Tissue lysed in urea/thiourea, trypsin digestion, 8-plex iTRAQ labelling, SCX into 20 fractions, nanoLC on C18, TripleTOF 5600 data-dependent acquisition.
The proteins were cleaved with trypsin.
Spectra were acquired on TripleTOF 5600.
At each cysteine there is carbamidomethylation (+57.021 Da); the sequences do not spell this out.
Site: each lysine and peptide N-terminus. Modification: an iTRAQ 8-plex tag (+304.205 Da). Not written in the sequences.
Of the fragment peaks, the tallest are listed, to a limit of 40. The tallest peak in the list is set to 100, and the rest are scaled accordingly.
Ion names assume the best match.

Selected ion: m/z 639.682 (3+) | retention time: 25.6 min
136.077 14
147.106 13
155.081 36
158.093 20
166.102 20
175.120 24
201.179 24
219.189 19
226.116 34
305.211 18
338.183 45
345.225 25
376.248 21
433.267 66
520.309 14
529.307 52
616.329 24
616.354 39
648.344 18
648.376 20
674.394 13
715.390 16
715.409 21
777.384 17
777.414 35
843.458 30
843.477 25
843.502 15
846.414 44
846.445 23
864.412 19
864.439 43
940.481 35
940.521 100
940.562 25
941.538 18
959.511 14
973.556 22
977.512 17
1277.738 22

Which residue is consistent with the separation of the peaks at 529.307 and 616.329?
The spacing comes out at 87.022. That corresponds to serine (S), residue mass 87.032.

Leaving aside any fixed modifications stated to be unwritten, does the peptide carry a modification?
Negative.

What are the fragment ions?
175.120,y1
529.307,y5
616.329,y6
715.409,y7
843.477,y9
940.521,y10
433.267,b1
520.309,b2
777.414,b4
864.439,b5
977.512,b6
158.093,y1-NH3
846.414,b5-H2O
959.511,b6-H2O
155.081,int(PG)
305.211,tag ion

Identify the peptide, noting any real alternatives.
QSQESLPGAVSPLSGR
ID confidence: almost certain

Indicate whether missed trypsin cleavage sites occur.
There are none.

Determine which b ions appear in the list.
b1, b2, b4, b5 and b6.

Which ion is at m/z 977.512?
m/z 977.512: b6, the first 6 residues (QSQESL), charge 1+.

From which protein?
Ankyrin repeat domain 34A (ANKRD34A, A0ABI8AGY5), residues 392 to 407.